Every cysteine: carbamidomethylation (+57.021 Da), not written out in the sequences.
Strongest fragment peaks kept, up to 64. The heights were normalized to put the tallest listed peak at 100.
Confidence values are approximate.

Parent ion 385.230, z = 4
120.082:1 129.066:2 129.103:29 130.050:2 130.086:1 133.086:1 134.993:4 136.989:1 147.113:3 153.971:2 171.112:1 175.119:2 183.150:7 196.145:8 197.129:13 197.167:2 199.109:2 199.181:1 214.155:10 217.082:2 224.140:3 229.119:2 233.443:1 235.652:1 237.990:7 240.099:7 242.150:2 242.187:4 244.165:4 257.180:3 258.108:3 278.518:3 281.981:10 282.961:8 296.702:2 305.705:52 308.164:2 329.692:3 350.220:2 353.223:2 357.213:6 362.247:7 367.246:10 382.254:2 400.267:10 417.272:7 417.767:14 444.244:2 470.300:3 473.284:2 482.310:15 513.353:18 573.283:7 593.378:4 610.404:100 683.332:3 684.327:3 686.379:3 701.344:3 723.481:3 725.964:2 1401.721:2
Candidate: LKLDSEQ(+0.98)LPLRPK, 98%
Modifications: deamidation on Q7 | Elemental formula: C69H120N18O21 | Taxon: Homo sapiens | Precursor neutral mass: 1536.891 Da | Stretches of unproven order: L1-K2, L3-D4, S5-E6
What each peak is:
y1-H2O	129.103
y1-NH3	130.086
y1	147.113
internal SE	217.082
internal LD	229.119
b4²⁺	235.652
b2	242.187
y2	244.165
y4²⁺	257.180
y5²⁺	305.705
internal KLD	357.213
y6²⁺	362.247
internal PLR	367.246
y3-H2O	382.254
y3	400.267
internal KLDS	444.244
b4	470.300
y4	513.353
y5-NH3	593.378
y5	610.404
b6	686.379
y6	723.481

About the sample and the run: Species of origin: Homo sapiens. Proteolysis: trypsin. Fragmented using HCD.